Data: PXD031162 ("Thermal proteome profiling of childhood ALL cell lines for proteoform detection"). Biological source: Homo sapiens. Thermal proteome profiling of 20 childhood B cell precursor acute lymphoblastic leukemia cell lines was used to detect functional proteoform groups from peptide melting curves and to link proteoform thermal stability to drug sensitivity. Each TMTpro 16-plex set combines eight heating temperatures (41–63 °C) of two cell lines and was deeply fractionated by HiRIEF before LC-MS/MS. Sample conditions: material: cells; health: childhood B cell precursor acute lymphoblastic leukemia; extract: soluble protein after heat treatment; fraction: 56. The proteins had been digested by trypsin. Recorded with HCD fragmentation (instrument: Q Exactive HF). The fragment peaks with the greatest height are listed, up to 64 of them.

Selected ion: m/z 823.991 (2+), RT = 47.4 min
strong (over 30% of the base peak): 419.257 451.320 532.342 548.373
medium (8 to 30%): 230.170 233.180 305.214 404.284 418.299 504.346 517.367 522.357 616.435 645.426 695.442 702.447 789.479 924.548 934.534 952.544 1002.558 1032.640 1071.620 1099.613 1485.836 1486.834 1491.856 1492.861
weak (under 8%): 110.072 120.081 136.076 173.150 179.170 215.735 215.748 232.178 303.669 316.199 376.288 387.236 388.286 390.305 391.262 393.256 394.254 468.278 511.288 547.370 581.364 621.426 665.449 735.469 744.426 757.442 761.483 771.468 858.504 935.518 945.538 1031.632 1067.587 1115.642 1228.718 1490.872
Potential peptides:
  (+304.21)-NLLGSYFPK(+304.21), probability 99%
Share of listed intensity explained: 62%
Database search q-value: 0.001
Protein: Proteasome activator complex subunit 1 (PSME1, Q06323)
Protein's organism: Homo sapiens
Stretches of unproven order: none
Ions assigned:
  120.081 immonium F
  136.076 immonium Y
  305.214 whole tag
  391.262 a1
  419.257 b1
  451.320 y1
  504.346 a2
  532.342 b2
  548.373 y2
  645.426 b3
  695.442 y3
  702.447 b4
  761.483 a5
  771.468 b5-H2O
  789.479 b5
  858.504 y4
  924.548 a6
  934.534 b6-H2O
  935.518 b6-NH3
  945.538 y5
  952.544 b6
  1002.558 y6
  1071.620 a7
  1099.613 b7
  1115.642 y7
  1228.718 y8